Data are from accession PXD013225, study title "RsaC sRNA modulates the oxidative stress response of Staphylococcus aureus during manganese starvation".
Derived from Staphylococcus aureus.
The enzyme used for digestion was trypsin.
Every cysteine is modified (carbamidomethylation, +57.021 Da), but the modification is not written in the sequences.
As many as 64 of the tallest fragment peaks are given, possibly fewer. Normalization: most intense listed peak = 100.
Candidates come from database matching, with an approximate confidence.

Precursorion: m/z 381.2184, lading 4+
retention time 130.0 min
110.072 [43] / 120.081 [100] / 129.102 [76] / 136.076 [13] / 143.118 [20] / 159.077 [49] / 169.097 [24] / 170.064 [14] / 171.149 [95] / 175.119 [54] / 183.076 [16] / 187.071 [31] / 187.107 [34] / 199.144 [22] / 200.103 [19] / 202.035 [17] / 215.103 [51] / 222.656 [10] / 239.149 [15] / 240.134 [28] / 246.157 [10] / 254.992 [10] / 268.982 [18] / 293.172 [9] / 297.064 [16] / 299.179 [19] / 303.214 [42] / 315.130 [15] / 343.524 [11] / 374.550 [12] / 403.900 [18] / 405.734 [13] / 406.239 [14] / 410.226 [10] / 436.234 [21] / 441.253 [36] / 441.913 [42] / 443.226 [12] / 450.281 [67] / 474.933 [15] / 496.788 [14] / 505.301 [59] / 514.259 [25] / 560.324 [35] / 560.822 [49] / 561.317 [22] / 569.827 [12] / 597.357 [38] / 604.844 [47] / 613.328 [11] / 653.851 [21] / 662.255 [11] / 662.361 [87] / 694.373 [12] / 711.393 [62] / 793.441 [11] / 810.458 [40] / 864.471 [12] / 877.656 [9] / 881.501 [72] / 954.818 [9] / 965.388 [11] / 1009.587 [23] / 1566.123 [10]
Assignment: VVDAQKAVNFFKR
Est. probability: 0.99
Other candidates: none
Modified residues: none; Formula: C70H112N20O18; Monoisotopic mass: 1520.8463 Da; Intensity explained: 69%; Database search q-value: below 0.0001; Taxon: Staphylococcus aureus; Neutral mass: 1520.844 Da
Ion assignments: 175.119 (y1), 303.214 (y2), 450.281 (y3), 597.357 (y4), 299.179 (y4++), 711.393 (y5), 810.458 (y6), 405.734 (y6++), 881.501 (y7), 441.253 (y7++), 1009.587 (y8), 505.301 (y8++), 604.844 (y10++), 662.361 (y11++), 441.913 (y11+++), 474.933 (y12+++), 199.144 (b2), 406.239 (b8++), 694.373 (y5-NH3), 864.471 (y7-NH3), 496.788 (y8-NH3++), 560.822 (y9-NH3++), 653.851 (y11-NH3++), 171.149 (a2), 159.077 (internal-DA-CO), 187.071 (internal-DA), 187.107 (internal-VD-CO), 200.103 (internal-AQ), 215.103 (internal-VD), 315.130 (internal-DAQ), 443.226 (internal-DAQK), 120.081 (F immonium)